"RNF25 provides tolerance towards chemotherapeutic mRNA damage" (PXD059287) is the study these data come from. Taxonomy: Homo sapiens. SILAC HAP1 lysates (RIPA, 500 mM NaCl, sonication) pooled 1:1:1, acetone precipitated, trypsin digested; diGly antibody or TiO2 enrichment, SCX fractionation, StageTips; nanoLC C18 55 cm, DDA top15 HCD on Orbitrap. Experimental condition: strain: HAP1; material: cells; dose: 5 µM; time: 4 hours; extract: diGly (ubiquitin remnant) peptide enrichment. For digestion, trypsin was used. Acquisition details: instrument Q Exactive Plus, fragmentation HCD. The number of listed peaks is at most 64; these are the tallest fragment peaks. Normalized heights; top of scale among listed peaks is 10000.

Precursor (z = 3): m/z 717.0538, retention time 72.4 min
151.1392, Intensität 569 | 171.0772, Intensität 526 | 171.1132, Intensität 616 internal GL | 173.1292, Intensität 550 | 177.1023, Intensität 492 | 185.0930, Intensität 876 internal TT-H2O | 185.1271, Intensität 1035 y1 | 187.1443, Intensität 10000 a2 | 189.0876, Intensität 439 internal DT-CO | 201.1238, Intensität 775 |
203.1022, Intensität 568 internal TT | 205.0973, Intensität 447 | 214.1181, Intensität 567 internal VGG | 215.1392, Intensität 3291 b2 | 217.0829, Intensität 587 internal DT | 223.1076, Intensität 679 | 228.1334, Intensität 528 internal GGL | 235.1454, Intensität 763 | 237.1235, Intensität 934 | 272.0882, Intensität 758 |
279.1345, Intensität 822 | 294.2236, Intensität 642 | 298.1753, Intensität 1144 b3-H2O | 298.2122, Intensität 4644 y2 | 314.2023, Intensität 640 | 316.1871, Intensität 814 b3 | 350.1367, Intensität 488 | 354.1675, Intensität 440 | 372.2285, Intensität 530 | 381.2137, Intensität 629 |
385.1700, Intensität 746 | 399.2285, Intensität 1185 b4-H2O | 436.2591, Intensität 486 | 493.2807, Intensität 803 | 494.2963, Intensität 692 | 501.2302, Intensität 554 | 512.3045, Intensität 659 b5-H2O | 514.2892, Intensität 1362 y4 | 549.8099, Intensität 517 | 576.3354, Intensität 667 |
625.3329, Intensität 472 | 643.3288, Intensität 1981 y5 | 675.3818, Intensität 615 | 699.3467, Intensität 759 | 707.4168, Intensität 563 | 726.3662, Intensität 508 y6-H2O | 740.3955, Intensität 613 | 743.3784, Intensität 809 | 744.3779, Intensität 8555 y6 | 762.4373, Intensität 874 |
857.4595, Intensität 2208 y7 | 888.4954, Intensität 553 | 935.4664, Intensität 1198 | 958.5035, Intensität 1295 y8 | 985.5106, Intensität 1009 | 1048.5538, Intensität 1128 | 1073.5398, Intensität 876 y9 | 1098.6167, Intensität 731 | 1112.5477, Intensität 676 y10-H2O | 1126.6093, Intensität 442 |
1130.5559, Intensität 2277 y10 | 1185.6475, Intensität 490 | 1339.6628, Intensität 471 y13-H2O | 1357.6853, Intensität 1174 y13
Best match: TITTLYVGGLGDTITETDLR[+10.0083] 90%
PTMs: a heavy SILAC label on R20 | Monoisotopic mass: 2148.1189 Da | Matched intensity: 66% | Protein match: Pre-mRNA-splicing factor RBM22 (RBM22, Q9NW64) | Protein positions: 230-249 | Residues the ladder does not order: T1-I2, T4-V7, G8-L10, T17-D18